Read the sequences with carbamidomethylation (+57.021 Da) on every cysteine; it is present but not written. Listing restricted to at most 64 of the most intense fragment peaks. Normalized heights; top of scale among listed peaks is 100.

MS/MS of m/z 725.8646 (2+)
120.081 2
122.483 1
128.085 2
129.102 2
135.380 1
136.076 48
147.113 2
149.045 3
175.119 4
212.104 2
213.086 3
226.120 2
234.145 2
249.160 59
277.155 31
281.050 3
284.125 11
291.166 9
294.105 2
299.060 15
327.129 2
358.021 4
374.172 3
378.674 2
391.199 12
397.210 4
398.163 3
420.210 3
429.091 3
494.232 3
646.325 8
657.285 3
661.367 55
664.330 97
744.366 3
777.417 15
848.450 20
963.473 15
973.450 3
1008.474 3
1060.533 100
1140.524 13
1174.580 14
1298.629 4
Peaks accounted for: 147.113 is y1, 234.145 is y2, 291.166 is y3, 420.210 is y4, 664.330 is y6, 777.417 is y7, 848.450 is y8, 963.473 is y9, 1060.533 is y10, 1174.580 is y11, 277.155 is b2, 391.199 is b3, 129.102 is y1-H2O, 646.325 is y6-H2O, 374.172 is b3-NH3, 657.285 is b6-NH3, 249.160 is a2, 212.104 is int(NP), 213.086 is int(PD), 284.125 is int(PDA), 327.129 is int(NPD), 397.210 is int(PDAL), 120.081 is immonium F, 136.076 is immonium Y
Suggested sequence: YLNPDALPFEGSK 99%
PTMs: none | Bonds covered: 10 of 12 | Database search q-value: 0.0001 | Precursor neutral mass: 1449.715 Da | Order not shown by the fragments: Y1-L2, P8-F9

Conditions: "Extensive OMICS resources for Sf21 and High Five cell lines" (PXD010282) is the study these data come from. The study covers Spodoptera frugiperda and Trichoplusia ni. Conditions of this sample: strain: High Five; material: cells; extract: tryptic peptides, high pH reversed-phase prefractionated; method: MaxQuant Andromeda peak list, HCD FTMS. Enzyme used for proteolysis: trypsin. Charge deconvolution was applied to those fragments whose charge was readable.